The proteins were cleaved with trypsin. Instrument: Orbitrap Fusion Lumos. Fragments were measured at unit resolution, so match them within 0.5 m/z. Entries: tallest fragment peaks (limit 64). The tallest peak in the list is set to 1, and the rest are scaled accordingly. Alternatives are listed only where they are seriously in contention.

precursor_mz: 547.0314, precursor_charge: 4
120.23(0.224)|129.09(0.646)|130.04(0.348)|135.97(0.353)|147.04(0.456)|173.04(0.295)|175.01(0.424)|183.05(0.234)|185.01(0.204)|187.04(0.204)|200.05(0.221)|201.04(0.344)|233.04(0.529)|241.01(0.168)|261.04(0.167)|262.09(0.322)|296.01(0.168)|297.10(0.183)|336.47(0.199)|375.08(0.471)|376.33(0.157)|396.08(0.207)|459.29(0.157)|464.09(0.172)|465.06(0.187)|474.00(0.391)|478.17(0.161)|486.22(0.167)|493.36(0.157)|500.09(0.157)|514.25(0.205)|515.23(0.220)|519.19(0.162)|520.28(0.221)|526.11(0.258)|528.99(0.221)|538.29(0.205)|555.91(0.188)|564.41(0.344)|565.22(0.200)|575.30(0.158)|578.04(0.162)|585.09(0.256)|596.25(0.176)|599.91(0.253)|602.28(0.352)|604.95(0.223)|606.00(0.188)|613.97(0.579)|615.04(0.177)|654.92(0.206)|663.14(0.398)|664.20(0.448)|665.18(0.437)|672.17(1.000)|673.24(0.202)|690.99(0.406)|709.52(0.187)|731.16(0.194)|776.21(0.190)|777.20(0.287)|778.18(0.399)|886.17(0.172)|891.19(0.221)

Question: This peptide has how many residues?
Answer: Its length is 20 residues.

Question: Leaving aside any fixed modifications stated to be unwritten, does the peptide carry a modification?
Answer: The answer is no.

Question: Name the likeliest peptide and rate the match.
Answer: DGGDKKEPTQAVVEEQVLDK
Confidence: 99%

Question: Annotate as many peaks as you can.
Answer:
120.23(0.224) ?|129.09(0.646) y1-H2O|130.04(0.348) ?|135.97(0.353) ?|147.04(0.456) y1|173.04(0.295) b2|175.01(0.424) ?|183.05(0.234) ?|185.01(0.204) ?|187.04(0.204) ?|200.05(0.221) ?|201.04(0.344) ?|233.04(0.529) ?|241.01(0.168) ?|261.04(0.167) ?|262.09(0.322) y2|296.01(0.168) ?|297.10(0.183) ?|336.47(0.199) ?|375.08(0.471) y3|376.33(0.157) ?|396.08(0.207) ?|459.29(0.157) ?|464.09(0.172) ?|465.06(0.187) ?|474.00(0.391) ?|478.17(0.161) ?|486.22(0.167) ?|493.36(0.157) ?|500.09(0.157) ?|514.25(0.205) ?|515.23(0.220) ?|519.19(0.162) ?|520.28(0.221) ?|526.11(0.258) ?|528.99(0.221) ?|538.29(0.205) ?|555.91(0.188) ?|564.41(0.344) b11++|565.22(0.200) ?|575.30(0.158) ?|578.04(0.162) ?|585.09(0.256) ?|596.25(0.176) ?|599.91(0.253) ?|602.28(0.352) y5|604.95(0.223) ?|606.00(0.188) ?|613.97(0.579) b12++|615.04(0.177) ?|654.92(0.206) ?|663.14(0.398) b13++|664.20(0.448) ?|665.18(0.437) ?|672.17(1.000) ?|673.24(0.202) ?|690.99(0.406) y19+++|709.52(0.187) ?|731.16(0.194) ?|776.21(0.190) ?|777.20(0.287) ?|778.18(0.399) ?|886.17(0.172) ?|891.19(0.221) ?

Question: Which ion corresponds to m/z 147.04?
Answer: Ion y1 is the peak at m/z 147.04: the last residue (K), charge 1+.

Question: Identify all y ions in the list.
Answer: y1, y2, y3, y5 and y19.